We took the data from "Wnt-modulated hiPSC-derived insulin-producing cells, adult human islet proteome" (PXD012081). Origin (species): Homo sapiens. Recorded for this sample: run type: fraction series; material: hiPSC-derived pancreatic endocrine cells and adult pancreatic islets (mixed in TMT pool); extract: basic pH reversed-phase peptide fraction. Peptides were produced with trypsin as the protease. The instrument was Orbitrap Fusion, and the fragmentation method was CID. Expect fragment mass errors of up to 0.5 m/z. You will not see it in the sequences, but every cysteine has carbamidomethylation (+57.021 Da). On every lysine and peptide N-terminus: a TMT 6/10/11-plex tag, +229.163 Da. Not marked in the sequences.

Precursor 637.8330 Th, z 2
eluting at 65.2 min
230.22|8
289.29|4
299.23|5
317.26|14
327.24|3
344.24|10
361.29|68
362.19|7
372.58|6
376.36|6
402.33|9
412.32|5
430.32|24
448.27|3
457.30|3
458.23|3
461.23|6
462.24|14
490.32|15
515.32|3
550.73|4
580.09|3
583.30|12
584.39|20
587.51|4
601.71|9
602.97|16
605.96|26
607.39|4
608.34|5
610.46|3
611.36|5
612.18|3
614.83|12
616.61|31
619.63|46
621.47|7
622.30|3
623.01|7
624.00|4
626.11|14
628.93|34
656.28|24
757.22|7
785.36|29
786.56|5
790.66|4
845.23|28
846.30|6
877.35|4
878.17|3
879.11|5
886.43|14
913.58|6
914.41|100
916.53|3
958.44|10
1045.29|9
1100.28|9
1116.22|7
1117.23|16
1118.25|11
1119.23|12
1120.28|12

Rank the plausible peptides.
SLPEEEWR
Est. probability: 99%

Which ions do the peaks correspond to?
289.29 a1, 317.26 b1, 344.24 y2-NH3, 361.29 y2, 362.19 y2 isotope, 402.33 a2, 412.32 b2-H2O, 430.32 b2, 490.32 y3, 619.63 y4, 628.93 prec-H2O++, 656.28 b4, 785.36 b5, 845.23 y6, 846.30 y6 isotope, 886.43 a6, 914.41 b6, 958.44 y7

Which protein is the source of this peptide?
Zinc finger homeobox protein 4 (ZFHX4, Q86UP3), residues 903 to 910.